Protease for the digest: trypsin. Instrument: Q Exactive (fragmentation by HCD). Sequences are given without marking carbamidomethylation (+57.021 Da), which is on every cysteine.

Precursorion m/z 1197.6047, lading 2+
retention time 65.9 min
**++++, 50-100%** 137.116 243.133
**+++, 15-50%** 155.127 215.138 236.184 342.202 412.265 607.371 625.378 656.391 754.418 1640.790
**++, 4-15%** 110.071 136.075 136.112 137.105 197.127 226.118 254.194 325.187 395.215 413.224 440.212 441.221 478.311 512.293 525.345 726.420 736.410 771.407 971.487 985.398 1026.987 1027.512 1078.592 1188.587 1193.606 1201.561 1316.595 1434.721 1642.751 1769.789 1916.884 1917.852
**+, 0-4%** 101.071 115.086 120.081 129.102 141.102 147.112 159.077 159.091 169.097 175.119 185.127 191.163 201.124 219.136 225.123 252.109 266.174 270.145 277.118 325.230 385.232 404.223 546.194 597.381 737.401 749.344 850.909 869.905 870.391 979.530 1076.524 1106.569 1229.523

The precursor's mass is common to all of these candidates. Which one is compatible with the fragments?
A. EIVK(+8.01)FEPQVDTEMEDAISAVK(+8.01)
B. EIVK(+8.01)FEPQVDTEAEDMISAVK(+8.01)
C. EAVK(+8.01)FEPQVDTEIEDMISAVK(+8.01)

B
The number of matched b and y ions is 18 for A, 21 for B and 8 for C.

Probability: 99%
Ion assignments:
- 155.13: y_1
- 254.19: y_2
- 325.23: y_3
- 412.27: y_4
- 525.35: y_5
- 656.39: y_6
- 771.41: y_7
- 971.49: y_9
- 1201.56: y_11
- 1316.60: y_12
- 1640.79: y_15
- 1769.79: y_16
- 1916.88: y_17
- 1076.52: y_19 2+
- 243.13: b_2
- 342.20: b_3
- 478.31: b_4
- 625.38: b_5
- 754.42: b_6
- 979.53: b_8
- 1078.59: b_9
- 1193.61: b_10
- 869.91: b_15 2+
- 137.12: y_1-H2O
- 236.18: y_2-H2O
- 225.12: b_2-H2O
- 607.37: b_5-H2O
- 736.41: b_6-H2O
- 737.40: b_6-NH3
- 1026.99: b_18-NH3 2+
- 215.14: a_2
- 597.38: a_5
- 726.42: a_6
- 1188.59: precursor-H2O 2+
- 159.08: int(SA)
- 201.12: int(IS)
- 226.12: int(PQ)
- 277.12: int(FE)
- 325.19: int(PQV)
- 395.22: int(K(+8.01)FE-H2O)
- 413.22: int(K(+8.01)FE)
- 440.21: int(PQVD)
- 512.29: int(VK(+8.01)FE)
- 101.07: immonium Q
- 120.08: immonium F